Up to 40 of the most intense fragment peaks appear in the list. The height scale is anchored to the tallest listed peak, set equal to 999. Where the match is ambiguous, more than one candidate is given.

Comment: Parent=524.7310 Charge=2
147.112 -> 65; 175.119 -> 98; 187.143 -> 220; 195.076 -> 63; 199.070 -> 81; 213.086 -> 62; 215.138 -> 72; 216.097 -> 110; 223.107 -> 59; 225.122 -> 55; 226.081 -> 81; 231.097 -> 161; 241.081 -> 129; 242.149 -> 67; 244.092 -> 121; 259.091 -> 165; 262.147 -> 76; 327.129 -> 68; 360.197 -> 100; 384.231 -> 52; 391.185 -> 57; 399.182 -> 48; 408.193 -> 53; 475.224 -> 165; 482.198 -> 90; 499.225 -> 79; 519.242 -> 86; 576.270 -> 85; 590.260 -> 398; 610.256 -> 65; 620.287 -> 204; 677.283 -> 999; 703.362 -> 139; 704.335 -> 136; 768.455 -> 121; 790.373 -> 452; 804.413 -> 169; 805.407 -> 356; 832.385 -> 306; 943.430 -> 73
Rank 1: EEISDDNAR
Match confidence: near certain, 99%
PTMs: none
Error: +0.5 ppm
Bonds covered: 5 of 8
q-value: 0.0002
Peak annotations:
m/z 175.119: y1 +R
m/z 360.197: y3 +NA
m/z 475.224: y4 +D
m/z 677.283: y6 +SD
m/z 790.373: y7 +I
m/z 259.091: b2 +EE
m/z 241.081: b2-H2O
m/z 231.097: a2

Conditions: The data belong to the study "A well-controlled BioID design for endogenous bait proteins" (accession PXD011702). Sample origin: Homo sapiens. The sample: strain: HCT116; material: cells; treatment: doxorubicin and biotin; dose: doxorubicin 1 µM; biotin 50 µM; time: 24 h; medium: McCoy's 5A with dialyzed FBS; extract: streptavidin enrichment of biotinylated proteins. The digesting enzyme was trypsin. Recorded on Q Exactive. Peaks come from MaxQuant's processed lists, in which most multiply charged fragments are given as 1+.